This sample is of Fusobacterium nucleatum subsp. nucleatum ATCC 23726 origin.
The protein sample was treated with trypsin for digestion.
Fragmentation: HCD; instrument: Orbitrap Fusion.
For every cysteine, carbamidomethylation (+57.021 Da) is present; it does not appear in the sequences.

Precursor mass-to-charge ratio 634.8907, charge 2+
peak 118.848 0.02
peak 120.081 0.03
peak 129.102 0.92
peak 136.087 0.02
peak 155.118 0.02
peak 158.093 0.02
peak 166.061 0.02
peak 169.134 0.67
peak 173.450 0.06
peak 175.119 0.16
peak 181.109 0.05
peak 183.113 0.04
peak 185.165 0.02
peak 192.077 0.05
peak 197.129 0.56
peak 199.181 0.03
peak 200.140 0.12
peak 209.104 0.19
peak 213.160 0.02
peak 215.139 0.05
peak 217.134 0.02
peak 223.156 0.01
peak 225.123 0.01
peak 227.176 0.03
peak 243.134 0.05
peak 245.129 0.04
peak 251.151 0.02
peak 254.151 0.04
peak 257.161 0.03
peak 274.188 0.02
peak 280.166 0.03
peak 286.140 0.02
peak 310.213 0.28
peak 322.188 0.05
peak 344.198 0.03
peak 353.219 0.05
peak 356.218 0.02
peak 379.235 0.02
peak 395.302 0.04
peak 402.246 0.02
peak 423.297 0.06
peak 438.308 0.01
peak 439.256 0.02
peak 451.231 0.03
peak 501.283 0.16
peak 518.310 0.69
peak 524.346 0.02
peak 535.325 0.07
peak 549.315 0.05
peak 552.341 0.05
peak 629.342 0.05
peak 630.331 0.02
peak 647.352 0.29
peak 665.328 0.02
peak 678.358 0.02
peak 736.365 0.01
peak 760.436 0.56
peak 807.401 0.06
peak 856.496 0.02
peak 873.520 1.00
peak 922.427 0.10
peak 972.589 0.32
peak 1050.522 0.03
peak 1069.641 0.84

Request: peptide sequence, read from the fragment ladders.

Precursor: m/z 634.8907; charge: 2+; neutral mass: 1267.767 Da.

y series, reading in from the C-terminus, initial value water plus a proton (19.018):
y1 175.119: +156.101 = R
y2 274.188: +99.069 = V
y4 518.310: +244.122 = a gap that could be F + P, or L/I + M
y5 647.352: +129.042 = E
y6 760.436: +113.084 = L/I
y7 873.520: +113.084 = L/I
y8 972.589: +99.069 = V
y9 1069.641: +97.052 = P
Last y ion to whole peptide (MH+): 199.13 = a gap that could be A + K

Reading, N- to C-terminus: {199.13}PVLLE{244.122}VR (unresolved stretches are given as masses). Any L could be I.

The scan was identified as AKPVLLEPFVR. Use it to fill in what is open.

Gap 199.13 -> AK (199.132)
Gap 244.122 -> PF (244.121)
Calculated mass 1267.765 Da; observed 1267.767 Da.

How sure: near certain, 98%
Annotation: immonium F = 120.081, y1-17 = 158.093, int PV-28 = 169.134, y1 = 175.119, b2-17 = 183.113, int VL-28 = 185.165, int PV = 197.129, int LL-28 = 199.181, b2 = 200.140, int VL = 213.160, int LE-28 = 215.139, int PF-28 = 217.134, int LE-18 = 225.123, int LL = 227.176, int LE = 243.134, int PF = 245.129, y2-17 = 257.161, y2 = 274.188, b3-17 = 280.166, int PVL = 310.213, int PFV = 344.198, int LLE = 356.218, b4-17 = 379.235, int PVLL = 423.297, int KPVL = 438.308, y4-17 = 501.283, y4 = 518.310, y9^2 = 535.325, int PVLLE = 552.341, y5-18 = 629.342, y5-17 = 630.331, y5 = 647.352, y6 = 760.436, y7-17 = 856.496, y7 = 873.520, y8 = 972.589, y9 = 1069.641
Further peaks fit a co-eluting peptide: AHLELGDLKDEEFLNR, charge 3, m/z 633.66; its peaks: b2 = 209.104, b3 = 322.188, y3 = 402.246, b4 = 451.231, y4 = 549.315, y5 = 678.358, b7 = 736.365, y6 = 807.401, y7 = 922.427, y8 = 1050.522